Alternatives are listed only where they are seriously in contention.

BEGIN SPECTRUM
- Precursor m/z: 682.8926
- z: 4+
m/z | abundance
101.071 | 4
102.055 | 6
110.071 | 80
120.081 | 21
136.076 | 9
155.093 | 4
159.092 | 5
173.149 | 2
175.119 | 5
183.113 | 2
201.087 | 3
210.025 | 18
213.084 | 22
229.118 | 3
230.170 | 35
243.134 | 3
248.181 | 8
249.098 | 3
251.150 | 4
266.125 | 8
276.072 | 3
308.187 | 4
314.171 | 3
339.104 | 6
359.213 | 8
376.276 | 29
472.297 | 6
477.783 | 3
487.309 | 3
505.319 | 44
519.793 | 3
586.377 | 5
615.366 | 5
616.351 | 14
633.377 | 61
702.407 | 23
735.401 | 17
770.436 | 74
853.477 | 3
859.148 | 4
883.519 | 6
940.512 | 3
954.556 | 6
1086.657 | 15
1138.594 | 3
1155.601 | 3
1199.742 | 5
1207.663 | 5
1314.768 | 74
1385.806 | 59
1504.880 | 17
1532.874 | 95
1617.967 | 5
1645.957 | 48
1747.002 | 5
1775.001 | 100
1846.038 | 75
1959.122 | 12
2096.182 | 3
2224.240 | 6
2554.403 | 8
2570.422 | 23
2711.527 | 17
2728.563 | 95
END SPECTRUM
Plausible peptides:
1. (tmt)-EIQEK(tmt)LDAFIEALHQEK(tmt)	99%
PTMs: a TMT 6/10/11-plex tag on the N-terminus, a TMT 6/10/11-plex tag on K5 and a TMT 6/10/11-plex tag on K17; Molecular formula: C115[13C]12H205N26[15N]3O36; Precursor mass error: -0.1 ppm; Share of listed intensity explained: 84%; Protein match: Dynamin-like GTPase OPA1, mitochondrial (OPA1, O60313); Residues: 944-960; Observed mass: 2727.541 Da; Residues whose order the peaks leave open: Q3-K5
Annotation: 101.071 [immonium Q], 102.055 [immonium E], 110.071 [immonium H], 120.081 [immonium F], 201.087 [internal EA], 229.118 [internal LD], 230.170 [cleaved tag], 243.134 [internal IE], 251.150 [internal LH], 266.125 [internal HQ], 308.187 [y3-H2O(2+)], 314.171 [internal IEA], 359.213 [b1], 376.276 [y1], 472.297 [b2], 477.783 [y6(2+)], 487.309 [y2-H2O], 505.319 [y2], 586.377 [internal K(tmt)LD], 615.366 [y3-H2O], 616.351 [y3-NH3], 633.377 [y3], 770.436 [y4], 883.519 [y5], 954.556 [y6], 1086.657 [b5], 1199.742 [b6], 1314.768 [b7], 1385.806 [b8], 1504.880 [a9], 1532.874 [b9], 1617.967 [a10], 1645.957 [b10], 1747.002 [a11], 1775.001 [b11], 1846.038 [b12], 1959.122 [b13], 2096.182 [b14], 2224.240 [b15], 2728.563 [precursor]

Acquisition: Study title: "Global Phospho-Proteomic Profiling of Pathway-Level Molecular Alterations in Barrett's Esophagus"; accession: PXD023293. The sample material stems from Homo sapiens. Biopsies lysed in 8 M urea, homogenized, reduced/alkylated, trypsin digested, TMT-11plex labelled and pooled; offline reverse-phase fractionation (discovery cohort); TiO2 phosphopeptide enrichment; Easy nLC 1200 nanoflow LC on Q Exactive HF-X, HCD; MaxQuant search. Conditions of this sample: material: esophageal biopsy; multiplexed: Barrett's esophagus, paired adjacent normal and non-Barrett's control biopsies. Enzyme: trypsin. Recorded on Q Exactive HF-X. These are deconvoluted peaks, so an ion of higher charge, the precursor included, can appear at its 1+ m/z.